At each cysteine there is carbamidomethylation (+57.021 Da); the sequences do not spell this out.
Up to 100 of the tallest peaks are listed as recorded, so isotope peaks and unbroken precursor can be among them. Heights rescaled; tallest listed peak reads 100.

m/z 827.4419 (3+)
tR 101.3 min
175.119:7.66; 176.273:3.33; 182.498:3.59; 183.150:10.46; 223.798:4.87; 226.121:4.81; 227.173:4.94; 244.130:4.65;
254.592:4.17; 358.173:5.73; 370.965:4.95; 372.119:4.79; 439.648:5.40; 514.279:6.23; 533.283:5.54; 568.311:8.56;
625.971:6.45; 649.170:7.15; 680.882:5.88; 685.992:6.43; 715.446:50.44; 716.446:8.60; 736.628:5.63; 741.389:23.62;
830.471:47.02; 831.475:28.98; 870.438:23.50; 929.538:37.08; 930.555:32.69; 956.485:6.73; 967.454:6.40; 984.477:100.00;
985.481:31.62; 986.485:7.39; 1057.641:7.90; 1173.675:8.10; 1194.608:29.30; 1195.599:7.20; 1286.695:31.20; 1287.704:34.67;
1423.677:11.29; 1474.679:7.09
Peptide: RLNELDENPINDKVDGVSLLAR
Probability correct: 0.90
PTMs: none; Molecular formula: C105H178N32O37; Precursor error: +0.3 ppm; Explained intensity: 78%; Bond coverage: 9 of 21; Precursor neutral mass: 2479.304 Da; Order not shown by the fragments: R1-D6, P9-I10, N11-D12, G16-A21
Ion assignments:
b8: 984.477
y7: 715.446
y8: 830.471
y9: 929.538
y12 13C: 1287.704
b8 13C: 985.481
y12: 1286.695
b10: 1194.608
y8 13C: 831.475
b6: 741.389
b7: 870.438
b12: 1423.677
y7 13C: 716.446
internal PINDK: 568.311
y10: 1057.641
y1: 175.119
b8 13C2: 986.485
a8: 956.485
b8-NH3: 967.454
internal NDK: 358.173
internal LL: 227.173
internal DK: 244.130

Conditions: Sample details: organism: Helicobacter pylori. Proteolysis: trypsin.